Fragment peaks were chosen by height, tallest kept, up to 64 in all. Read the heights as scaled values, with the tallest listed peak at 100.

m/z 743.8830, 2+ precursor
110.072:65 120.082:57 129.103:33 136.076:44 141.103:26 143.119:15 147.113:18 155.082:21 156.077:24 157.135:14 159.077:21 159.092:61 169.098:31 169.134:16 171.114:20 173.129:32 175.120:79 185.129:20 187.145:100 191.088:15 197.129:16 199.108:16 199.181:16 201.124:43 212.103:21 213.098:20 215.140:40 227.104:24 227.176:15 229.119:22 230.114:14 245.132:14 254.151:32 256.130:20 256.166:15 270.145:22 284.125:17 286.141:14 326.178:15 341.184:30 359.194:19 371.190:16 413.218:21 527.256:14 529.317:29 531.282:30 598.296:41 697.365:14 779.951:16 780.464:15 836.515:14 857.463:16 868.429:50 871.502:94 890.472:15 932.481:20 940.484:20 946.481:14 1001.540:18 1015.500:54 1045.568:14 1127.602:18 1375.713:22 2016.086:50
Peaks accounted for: 156.077 y1 +H, 213.098 y2 +G, 413.218 y4 +SL, 527.256 y5 +N, 598.296 y6 +A, 697.365 y7 +V, 868.429 y9 +GN, 1015.500 y10 +F, 159.077 b2 +AS, 359.194 b4 +LS, 254.151 b3-H2O, 341.184 b4-H2O, 110.072 immonium H, 120.082 immonium F
Rank 1: ASLSLFGNVANSLGH
Certainty: confident
Modifications: none
Formula: C65H103N19O21
Calculated mass: 1485.7576 Da
Share of listed intensity explained: 26%
Taxon: Streptomyces rimosus
Measured neutral mass: 1485.751 Da

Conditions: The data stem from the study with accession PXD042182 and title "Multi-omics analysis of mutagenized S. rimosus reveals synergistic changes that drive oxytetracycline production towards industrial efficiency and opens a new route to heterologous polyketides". Taxon: Streptomyces rimosus subsp. rimosus. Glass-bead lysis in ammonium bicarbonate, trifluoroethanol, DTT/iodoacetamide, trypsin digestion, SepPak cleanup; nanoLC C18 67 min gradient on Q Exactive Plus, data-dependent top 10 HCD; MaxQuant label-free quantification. The sample: material: cells. Protease for the digest: trypsin. Charge deconvolution was applied to those fragments whose charge was readable.